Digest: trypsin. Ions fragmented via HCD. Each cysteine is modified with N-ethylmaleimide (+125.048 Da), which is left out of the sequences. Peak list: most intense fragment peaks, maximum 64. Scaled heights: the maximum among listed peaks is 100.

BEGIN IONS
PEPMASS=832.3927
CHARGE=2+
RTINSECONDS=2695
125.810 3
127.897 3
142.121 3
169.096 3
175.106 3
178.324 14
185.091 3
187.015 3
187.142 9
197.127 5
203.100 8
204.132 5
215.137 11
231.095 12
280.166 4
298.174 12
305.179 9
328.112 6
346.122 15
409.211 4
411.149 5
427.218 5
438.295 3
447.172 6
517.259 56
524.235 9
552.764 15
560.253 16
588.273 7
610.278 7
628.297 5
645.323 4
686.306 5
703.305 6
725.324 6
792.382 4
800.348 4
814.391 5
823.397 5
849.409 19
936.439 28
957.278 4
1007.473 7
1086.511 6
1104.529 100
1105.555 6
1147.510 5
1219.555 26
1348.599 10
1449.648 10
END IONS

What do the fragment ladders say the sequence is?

Neutral precursor mass: 1662.771 Da, from m/z 832.3927 at charge 2+.

y series | from C-terminus | start H2O + H+ (19.018):
y2 204.132: +185.114 = a gap that could be G + K
y3 305.179: +101.047 = T
y5 517.259: +212.080 = a gap that could be D + P
y6 645.323: +128.064 = Q
y7 792.382: +147.059 = F
y8 849.409: +57.027 = G
y9 936.439: +87.030 = S
y10 1007.473: +71.034 = A
y11 1104.529: +97.056 = P
y12 1219.555: +115.026 = D
y13 1348.599: +129.044 = E
y14 1449.648: +101.049 = T
MH+ - last y ion: 214.13 = a gap that could be L/I + T

From the N-terminus, the b series, with one proton (1.007) as its origin:
b2 215.137: +214.130 = a gap that could be L/I + T
b(n) 560.253: +345.116 = an unassigned stretch
b(n) 1147.510: +587.257 = an unassigned stretch

Result: [214.130 Da]TEDPASGFQ[212.080 Da]T[185.114 Da], incomplete where a mass is shown.

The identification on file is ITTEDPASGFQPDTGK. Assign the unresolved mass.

The gap of 214.130 is IT, calculated 214.132.
The gap of 212.080 is PD, calculated 212.080.
The gap of 185.114 is GK, calculated 185.116.
The whole peptide comes to 1662.774 Da, against 1662.771 measured.

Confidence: secure
Peak identities:
int(PA)	169.096
int(TT-CO)	175.106
int(TT-H2O)	185.091
a2	187.142
b2-H2O	197.127
int(TT)	203.100
y2	204.132
b2	215.137
int(TE)	231.095
b3-H2O	298.174
y3	305.179
int(TED-H2O)	328.112
int(TED)	346.122
b4-H2O	427.218
int(TTED)	447.172
y5	517.259
y11++	552.764
b5	560.253
int(PASGFQ)	588.273
y12++	610.278
y6-NH3	628.297
y6	645.323
y14++	725.324
y7	792.382
precursor-H2O++	823.397
y8	849.409
y9	936.439
y10	1007.473
y11-H2O	1086.511
y11	1104.529
b11	1147.510
y12	1219.555
y13	1348.599
y14	1449.648